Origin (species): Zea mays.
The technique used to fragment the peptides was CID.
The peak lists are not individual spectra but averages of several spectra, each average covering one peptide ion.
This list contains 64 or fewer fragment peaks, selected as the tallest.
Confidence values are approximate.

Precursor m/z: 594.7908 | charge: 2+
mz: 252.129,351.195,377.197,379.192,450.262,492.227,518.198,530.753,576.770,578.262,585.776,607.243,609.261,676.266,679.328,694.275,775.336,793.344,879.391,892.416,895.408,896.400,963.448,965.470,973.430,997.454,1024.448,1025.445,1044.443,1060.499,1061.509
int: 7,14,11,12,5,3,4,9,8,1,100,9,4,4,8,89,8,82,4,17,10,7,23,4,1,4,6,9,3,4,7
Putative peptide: QPAVVSDDTEK
Certainty: very strong, 99%
Formula: C49H81N13O21
Bond coverage: 8 of 10
Stretches of unproven order: T9-K11
What each peak is: y3 (377.197); y4 (492.227); y5 (607.243); y6 (694.275); y7 (793.344); y8 (892.416); y9 (963.448); y10 (1060.499); y10(2+) (530.753); y6-H2O (676.266); y7-H2O (775.336); b4-NH3 (379.192); b7-H2O (679.328); b9-H2O (895.408); b10-H2O (1024.448); parent-H2O(2+) (585.776); b9-H2O isotope (896.400)